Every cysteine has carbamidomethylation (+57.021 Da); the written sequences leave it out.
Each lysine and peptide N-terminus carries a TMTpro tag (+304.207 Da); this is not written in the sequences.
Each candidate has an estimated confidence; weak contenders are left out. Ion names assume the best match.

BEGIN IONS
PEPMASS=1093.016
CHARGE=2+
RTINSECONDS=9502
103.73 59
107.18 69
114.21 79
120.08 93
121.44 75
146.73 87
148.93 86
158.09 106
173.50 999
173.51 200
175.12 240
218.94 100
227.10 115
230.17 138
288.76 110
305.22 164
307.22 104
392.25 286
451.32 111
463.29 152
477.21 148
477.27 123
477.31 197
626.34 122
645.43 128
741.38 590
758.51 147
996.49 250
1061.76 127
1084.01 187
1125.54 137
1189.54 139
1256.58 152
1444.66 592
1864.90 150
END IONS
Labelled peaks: 175.12 = y1 +R, 996.49 = y8, 1125.54 = y9 +E, 1256.58 = y10 +M, 1444.66 = y12 +ST, 392.25 = b1 +S, 463.29 = b2 +A, 626.34 = b3 +Y, 741.38 = b4 +D, 1189.54 = b8, 158.09 = y1-NH3, 1084.01 = p-H2O++, 477.21 = int. NYAQ, 305.22 = tag ion
Peptide matches:
1. SAYDSTMETMNYAQIR (confidence 0.99)
Calculated monoisotopic mass: 2184.0152 Da
Share of listed intensity explained: 50%
Protein's organism: Mus musculus
Observed mass: 2184.017 Da
Order not shown by the fragments: S5-T6, T9-I15

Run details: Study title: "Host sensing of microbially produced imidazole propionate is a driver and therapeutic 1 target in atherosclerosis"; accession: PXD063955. organism=Mus musculus. Enzyme used for proteolysis: trypsin. Precursors were fragmented using HCD; instrument: Orbitrap Fusion.